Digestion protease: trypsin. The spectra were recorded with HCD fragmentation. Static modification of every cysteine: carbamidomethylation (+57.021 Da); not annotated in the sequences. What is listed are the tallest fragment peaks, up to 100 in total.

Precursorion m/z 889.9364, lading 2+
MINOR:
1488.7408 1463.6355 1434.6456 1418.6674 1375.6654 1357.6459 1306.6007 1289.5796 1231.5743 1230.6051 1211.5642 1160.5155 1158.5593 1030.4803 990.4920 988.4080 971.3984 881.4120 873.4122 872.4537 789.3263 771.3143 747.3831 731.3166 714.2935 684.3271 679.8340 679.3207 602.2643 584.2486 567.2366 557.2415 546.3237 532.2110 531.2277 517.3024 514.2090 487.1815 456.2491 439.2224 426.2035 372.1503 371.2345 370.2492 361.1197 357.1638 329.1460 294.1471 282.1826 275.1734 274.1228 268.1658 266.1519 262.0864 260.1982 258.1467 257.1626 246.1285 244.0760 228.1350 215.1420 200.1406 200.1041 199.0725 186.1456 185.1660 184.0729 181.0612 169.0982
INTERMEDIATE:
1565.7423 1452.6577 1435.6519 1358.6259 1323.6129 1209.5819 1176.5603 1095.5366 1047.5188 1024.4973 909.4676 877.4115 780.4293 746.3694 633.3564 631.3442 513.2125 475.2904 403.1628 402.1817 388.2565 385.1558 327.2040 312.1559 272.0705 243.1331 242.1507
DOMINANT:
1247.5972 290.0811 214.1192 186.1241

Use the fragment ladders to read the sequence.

Precursor m/z 889.9364, charge 2+, neutral mass 1777.858 Da.

The y series goes from the C-terminus, and its starting value is water plus a proton (19.018):
y2 275.1734: +256.1556 = a gap consistent with K + Q
y3 388.2565: +113.0831 = L/I
y4 475.2904: +87.0339 = S
y5 546.3237: +71.0333 = A
y6 633.3564: +87.0327 = S
y7 780.4293: +147.0729 = F
y8 909.4676: +129.0383 = E
y9 1024.4973: +115.0297 = D
y10 1095.5366: +71.0393 = A
y11 1209.5819: +114.0453 = N
y12 1323.6129: +114.0310 = N
y13 1452.6577: +129.0448 = E
y14 1565.7423: +113.0846 = L/I
Interval from the last y ion to the full peptide (MH+): 213.12 = a gap consistent with G + R, or N + V

b-ion ladder, read starting at the N-terminus, from a single proton (1.007):
b2 214.1192: +213.1119 = a gap consistent with G + R, or N + V
b3 327.2040: +113.0848 = L/I
b4 456.2491: +129.0451 = E
b6 684.3271: +228.0780 = a gap consistent with M + P, or N + N

Together the steps give [213.1119]LENNADEFSASL[256.1556], with each open stretch written as its mass. Read L as L or I.

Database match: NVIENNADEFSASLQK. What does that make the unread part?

213.1119 Da is NV, whose residues add up to 213.111.
256.1556 Da is QK, whose residues add up to 256.154.
The whole peptide comes to 1777.848 Da, against 1777.858 measured.

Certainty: 99%
Peak labels:
ion	m/z
a2	186.1241
b2	214.1192
int LQ	242.1507
int IE	243.1331
y2-H2O	257.1626
y2-NH3	258.1467
y2	275.1734
b3	327.2040
y3-NH3	371.2345
y3	388.2565
b4-NH3	439.2224
b4	456.2491
y4	475.2904
y5	546.3237
y6	633.3564
b6	684.3271
y7	780.4293
p-NH3²⁺	881.4120
y8	909.4676
y9	1024.4973
y10	1095.5366
y11	1209.5819
y12-NH3	1306.6007
y12	1323.6129
y13-H2O	1434.6456
y13-NH3	1435.6519
y13	1452.6577
y14	1565.7423
Probably co-isolated: ECLQAEGLMDNEQLK/2 at m/z 889.41, with y2 260.1982, b2 290.0811, b3 403.1628, y4 517.3024, b4 531.2277, b5 602.2643, y5 631.3442, y6 746.3694, y7 877.4115, y8 990.4920, y9 1047.5188, y10 1176.5603, y11 1247.5972, y13 1488.7408